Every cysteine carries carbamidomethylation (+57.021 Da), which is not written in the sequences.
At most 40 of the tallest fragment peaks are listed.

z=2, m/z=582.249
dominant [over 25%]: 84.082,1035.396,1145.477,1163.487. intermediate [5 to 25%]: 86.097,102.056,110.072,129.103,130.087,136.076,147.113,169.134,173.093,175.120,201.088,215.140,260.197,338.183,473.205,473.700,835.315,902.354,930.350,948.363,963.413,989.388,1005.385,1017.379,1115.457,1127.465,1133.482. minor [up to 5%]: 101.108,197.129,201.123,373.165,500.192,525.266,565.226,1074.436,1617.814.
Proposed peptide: AEAESLYQSK and a calcium ion in place of two protons (+37.947 Da), position not fixed by the fragments
Reliability: toss-up
What each peak is:
- 1163.49: parent
- 84.08: imm(K-NH3)
- 129.10: y1-H2O
- 1017.38: b9
- 963.41: y8
- 86.10: imm(L/I)
- 147.11: y1
- 473.21: y8-H2O++
- 930.35: b8
- 989.39: a9
- 136.08: imm(Y)
- 201.09: b2
- 473.70: y8-NH3++
- 130.09: y1-NH3
- 173.09: a2
- 902.35: a8
- 102.06: imm(E)
- 101.11: imm(K)
- 525.27: y4
- 1074.44: y9-H2O

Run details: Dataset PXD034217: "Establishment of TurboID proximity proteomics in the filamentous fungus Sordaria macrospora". Taxon: Sordaria macrospora. Conditions of this sample: material: mycelium; medium: Sordaria Westergaard's medium with 50 nM biotin and 40 mg/L arginine; time: 4 days growth; treatment: biotin boost 10 µM, 30 min; extract: biotin affinity purification (Strep-Tactin). Cleaved with trypsin. Note that the instrument was Q Exactive HF. Fragments with a clear isotope pattern were recalculated as singly charged ions.